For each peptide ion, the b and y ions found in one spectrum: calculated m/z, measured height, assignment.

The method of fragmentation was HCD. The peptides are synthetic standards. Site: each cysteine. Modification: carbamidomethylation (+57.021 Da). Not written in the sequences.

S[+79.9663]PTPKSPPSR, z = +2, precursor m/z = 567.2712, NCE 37
(175.119) 14 "y1"
(265.058) 12 "b2"
(336.195) 6 "y6^2+"
(359.204) 5 "y3"
(384.722) 59 "y7^2+"
(435.246) 7 "y8^2+"
(456.257) 39 "y4"
(483.772) 5 "y9^2+"
(543.289) 69 "y5"
(671.383) 20 "y6"
(768.436) 100 "y7"
(869.484) 6 "y8"

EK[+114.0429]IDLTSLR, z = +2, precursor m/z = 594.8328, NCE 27
(175.119) 8 "y1"
(288.203) 4 "y2"
(372.188) 19 "b2"
(375.235) 20 "y3"
(476.283) 36 "y4"
(485.272) 10 "b3"
(530.311) 10 "y8^2+"
(589.367) 31 "y5"
(600.299) 2 "b4"
(704.394) 83 "y6"
(713.383) 3 "b5"
(817.478) 100 "y7"

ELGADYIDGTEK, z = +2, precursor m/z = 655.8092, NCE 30
(147.113) 10 "y1"
(243.134) 14 "b2"
(276.155) 11 "y2"
(300.155) 7 "b3"
(377.203) 3 "y3"
(434.225) 45 "y4"
(549.251) 66 "y5"
(662.336) 58 "y6"
(825.399) 51 "y7"
(940.426) 71 "y8"
(1011.463) 14 "y9"
(1068.484) 100 "y10"
(1181.568) 2 "y11"

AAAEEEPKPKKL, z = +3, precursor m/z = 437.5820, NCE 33
(132.102) 7 "y1"
(143.081) 100 "b2"
(214.119) 8 "b3"
(243.176) 10 "y4^2+"
(260.197) 48 "y2"
(355.750) 21 "y6^2+"
(388.292) 10 "y3"
(484.792) 13 "y8^2+"
(485.345) 65 "y4"
(549.314) 26 "y9^2+"
(584.832) 61 "y10^2+"
(613.440) 9 "y5"
(620.351) 20 "y11^2+"
(710.492) 76 "y6"
(839.535) 6 "y7"
(968.578) 20 "y8"

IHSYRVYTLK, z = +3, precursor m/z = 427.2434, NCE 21
(147.113) 12 "y1"
(251.150) 25 "b2"
(338.182) 1 "b3"
(460.243) 2 "b7^2+"
(471.774) 3 "y7^2+"
(510.767) 16 "b8^2+"
(515.290) 100 "y8^2+"
(567.309) 9 "b9^2+"
(583.819) 61 "y9^2+"
(1020.526) 3 "b8"